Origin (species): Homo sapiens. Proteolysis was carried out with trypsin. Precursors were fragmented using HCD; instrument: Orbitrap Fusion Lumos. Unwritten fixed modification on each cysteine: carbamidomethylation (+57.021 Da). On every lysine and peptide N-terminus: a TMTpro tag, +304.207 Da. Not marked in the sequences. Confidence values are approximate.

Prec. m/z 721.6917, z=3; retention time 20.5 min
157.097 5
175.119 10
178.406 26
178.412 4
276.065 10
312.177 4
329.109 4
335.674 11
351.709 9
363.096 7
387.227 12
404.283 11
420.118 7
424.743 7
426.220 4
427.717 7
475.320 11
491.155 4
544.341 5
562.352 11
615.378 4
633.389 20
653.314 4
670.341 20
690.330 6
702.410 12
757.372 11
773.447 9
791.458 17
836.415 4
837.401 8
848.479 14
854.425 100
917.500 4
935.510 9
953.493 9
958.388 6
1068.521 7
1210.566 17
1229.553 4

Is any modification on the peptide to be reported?
The answer is no.

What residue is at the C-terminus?
Arginine [R].

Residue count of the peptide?
18 amino acid residues.

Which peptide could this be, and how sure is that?
VASASAGSCDVPSPFNHR
Estimated confidence: almost certain, 99%

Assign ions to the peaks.
y1: 175.119
y2: 312.177
y3: 426.220
y5: 670.341
y5++: 335.674
y6: 757.372
y7: 854.425
y7++: 427.717
y8: 953.493
y9: 1068.521
b1: 404.283
b2: 475.320
b3: 562.352
b4: 633.389
b6: 791.458
b7: 848.479
b8: 935.510
b10: 1210.566
y5-NH3: 653.314
y7-H2O: 836.415
y7-NH3: 837.401
b3-H2O: 544.341
b4-H2O: 615.378
b5-H2O: 702.410
b6-H2O: 773.447
b8-H2O: 917.500
CD internal: 276.065
SCD internal: 363.096
GSCD internal: 420.118

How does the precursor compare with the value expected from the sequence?
Compared with the calculated m/z (721.6906), the error amounts to +1.5 ppm.

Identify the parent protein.
Drebrin (DBN1, Q16643), residues 300 to 317.